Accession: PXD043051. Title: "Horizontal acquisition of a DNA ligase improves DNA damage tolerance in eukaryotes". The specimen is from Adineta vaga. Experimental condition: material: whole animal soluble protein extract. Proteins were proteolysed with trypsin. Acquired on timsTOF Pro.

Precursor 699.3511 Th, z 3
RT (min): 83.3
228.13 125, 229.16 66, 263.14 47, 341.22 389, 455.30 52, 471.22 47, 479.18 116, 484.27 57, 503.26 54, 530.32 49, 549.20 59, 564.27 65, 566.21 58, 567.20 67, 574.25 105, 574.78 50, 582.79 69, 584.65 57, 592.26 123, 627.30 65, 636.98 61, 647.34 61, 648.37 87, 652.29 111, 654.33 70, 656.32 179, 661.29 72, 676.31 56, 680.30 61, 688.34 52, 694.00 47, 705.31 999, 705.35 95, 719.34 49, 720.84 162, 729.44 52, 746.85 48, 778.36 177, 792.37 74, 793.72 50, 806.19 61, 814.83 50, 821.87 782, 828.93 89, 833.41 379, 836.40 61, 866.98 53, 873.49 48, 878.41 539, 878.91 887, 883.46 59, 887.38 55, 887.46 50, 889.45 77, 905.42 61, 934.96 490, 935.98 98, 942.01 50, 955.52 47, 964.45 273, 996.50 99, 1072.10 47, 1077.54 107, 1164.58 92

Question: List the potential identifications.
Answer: NLLLSDEFSIMKPWC(+57.02)SR
ID confidence: very high, 99%

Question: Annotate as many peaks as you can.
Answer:
- b2, 228.13
- b3, 341.22
- int(SDEF), 479.18
- y9(2+), 582.79
- y10(2+), 656.32
- y5, 705.31
- y11(2+), 720.84
- y12(2+), 778.36
- y13(2+), 821.87
- b14-18(2+), 828.93
- y6, 833.41
- y14(2+), 878.41
- y14(2+) iso1, 878.91
- y15(2+), 934.96
- y7, 964.45
- y8, 1077.54
- y9, 1164.58

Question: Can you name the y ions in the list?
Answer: y5, y6, y7, y8, y9, y10, y11, y12, y13, y14 and y15.

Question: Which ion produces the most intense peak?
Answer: m/z 705.31 is due to y5, that is, the last 5 residues (PWCSR), charge 1+.

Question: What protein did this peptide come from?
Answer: Phosphoinositide phospholipase C (EDS130_LOCUS15109, A0A814H7R8, Adineta ricciae), residues 302 to 318.

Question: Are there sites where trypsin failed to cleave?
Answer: No missed cleavages.